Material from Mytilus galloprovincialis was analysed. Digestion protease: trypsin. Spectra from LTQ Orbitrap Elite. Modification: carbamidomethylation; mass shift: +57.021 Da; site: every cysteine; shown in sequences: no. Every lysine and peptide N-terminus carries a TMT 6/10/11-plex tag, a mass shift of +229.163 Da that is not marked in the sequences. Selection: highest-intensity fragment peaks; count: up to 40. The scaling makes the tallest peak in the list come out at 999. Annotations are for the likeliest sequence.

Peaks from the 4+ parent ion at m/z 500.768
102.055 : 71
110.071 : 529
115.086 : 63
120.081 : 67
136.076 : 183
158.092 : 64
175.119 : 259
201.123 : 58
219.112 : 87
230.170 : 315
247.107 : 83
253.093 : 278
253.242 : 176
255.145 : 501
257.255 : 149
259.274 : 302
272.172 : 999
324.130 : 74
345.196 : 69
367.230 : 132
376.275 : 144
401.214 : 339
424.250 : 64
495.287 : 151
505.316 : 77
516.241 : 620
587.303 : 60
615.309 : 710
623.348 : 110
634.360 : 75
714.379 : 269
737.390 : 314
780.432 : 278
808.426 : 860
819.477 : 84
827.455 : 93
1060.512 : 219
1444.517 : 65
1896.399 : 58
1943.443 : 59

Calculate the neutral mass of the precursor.
Neutral mass: 1999.043 Da; formula: (m/z − 1.00728) × 4.

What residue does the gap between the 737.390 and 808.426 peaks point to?
Delta = 71.036; match: alanine (A) (residue mass 71.037).

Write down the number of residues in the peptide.
It contains 16 residues.

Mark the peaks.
{"y1 +R": 175.119, "y2 +P": 272.172, "y3 +E": 401.214, "y4 +D": 516.241, "y5 +V": 615.309, "y6 +V": 714.379, "y7 +L": 827.455, "b1 +H": 367.230, "b2 +G": 424.250, "b3 +A": 495.287, "b4 +Q": 623.348, "b5 +N": 737.390, "b6 +A": 808.426, "b8 +HD": 1060.512, "b9^2+ +L": 587.303, "y1-NH3": 158.092, "y2-NH3": 255.145, "a6": 780.432, "internal HD": 253.093, "internal AHD": 324.130, "imm(E)": 102.055, "imm(H)": 110.071, "cleaved tag": 230.170}

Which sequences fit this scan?
HGAQNAHDLLVVDEPR (0.99)

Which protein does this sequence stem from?
VWFA domain-containing protein (MGAL_10B045153, A0A8B6F364), residues 769 to 784.